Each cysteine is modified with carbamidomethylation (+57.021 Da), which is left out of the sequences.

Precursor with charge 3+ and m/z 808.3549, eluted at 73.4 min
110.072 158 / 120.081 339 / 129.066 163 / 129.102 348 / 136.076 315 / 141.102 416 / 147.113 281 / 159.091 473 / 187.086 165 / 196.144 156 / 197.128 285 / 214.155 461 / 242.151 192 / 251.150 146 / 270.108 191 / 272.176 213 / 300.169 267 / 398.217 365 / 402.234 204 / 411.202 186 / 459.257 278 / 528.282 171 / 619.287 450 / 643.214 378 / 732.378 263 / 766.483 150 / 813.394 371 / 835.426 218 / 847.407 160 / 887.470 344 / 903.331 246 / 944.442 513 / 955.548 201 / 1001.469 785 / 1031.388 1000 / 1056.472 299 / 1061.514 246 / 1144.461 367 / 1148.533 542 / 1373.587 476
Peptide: DMHGDSPYQIMFGPDICGPGTK (prob. 99%)
Monoisotopic mass: 2422.0392 Da | Precursor error: +1.5 ppm | Explained intensity: 58% | Protein: Calreticulin (409165, A0A7M7GLV6) | Residues: 120-141 | Taxon: Apis mellifera
Fragment matches:
imm(H) 110.072
imm(F) 120.081
y1-H2O 129.102
imm(Y) 136.076
y1 147.113
internal QI-CO 214.155
internal QI 242.151
internal GPD 270.108
y4 402.234
y5 459.257
y6 619.287
b6 643.214
y7 732.378
y8 847.407
b8 903.331
y9 944.442
y10 1001.469
b9 1031.388
b10 1144.461
y11 1148.533

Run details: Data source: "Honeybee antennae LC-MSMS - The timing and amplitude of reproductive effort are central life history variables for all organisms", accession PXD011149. The analysed material came from Apis mellifera. Proteins were cut into peptides with trypsin. Spectra from Q Exactive.